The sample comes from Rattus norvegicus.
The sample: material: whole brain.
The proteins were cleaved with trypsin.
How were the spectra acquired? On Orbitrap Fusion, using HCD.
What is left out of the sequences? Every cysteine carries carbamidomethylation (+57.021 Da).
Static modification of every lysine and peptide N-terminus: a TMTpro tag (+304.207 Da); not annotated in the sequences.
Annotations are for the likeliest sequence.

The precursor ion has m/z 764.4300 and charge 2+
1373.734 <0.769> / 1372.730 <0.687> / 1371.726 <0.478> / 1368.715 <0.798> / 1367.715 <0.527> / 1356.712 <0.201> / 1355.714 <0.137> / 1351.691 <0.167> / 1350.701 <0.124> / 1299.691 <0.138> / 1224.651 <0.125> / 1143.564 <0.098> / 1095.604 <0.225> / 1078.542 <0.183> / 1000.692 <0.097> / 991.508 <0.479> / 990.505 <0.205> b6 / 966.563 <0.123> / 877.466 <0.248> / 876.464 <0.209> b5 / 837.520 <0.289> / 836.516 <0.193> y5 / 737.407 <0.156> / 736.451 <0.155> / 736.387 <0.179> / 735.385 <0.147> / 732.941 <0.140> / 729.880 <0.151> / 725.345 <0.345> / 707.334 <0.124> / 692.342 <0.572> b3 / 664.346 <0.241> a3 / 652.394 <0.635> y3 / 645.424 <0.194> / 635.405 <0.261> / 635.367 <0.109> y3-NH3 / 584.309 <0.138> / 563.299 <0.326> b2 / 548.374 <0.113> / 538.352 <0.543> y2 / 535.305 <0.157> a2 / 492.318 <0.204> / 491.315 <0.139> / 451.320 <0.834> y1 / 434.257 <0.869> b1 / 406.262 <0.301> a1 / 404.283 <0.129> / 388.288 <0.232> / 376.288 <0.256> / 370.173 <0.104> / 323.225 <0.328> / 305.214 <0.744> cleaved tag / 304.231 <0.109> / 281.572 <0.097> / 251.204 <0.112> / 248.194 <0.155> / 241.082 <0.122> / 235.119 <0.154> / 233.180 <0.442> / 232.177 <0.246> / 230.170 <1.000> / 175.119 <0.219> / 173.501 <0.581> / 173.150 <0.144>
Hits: {"EEEALNSK": "secure, 98%"}
Modifications: only the fixed ones | Precursor error: +1.1 ppm | Protein match: CST complex subunit STN1 (Stn1, Q6AYD2) | Position in protein: 199-206 | Species: Rattus norvegicus | Stretches of unproven order: A4-L5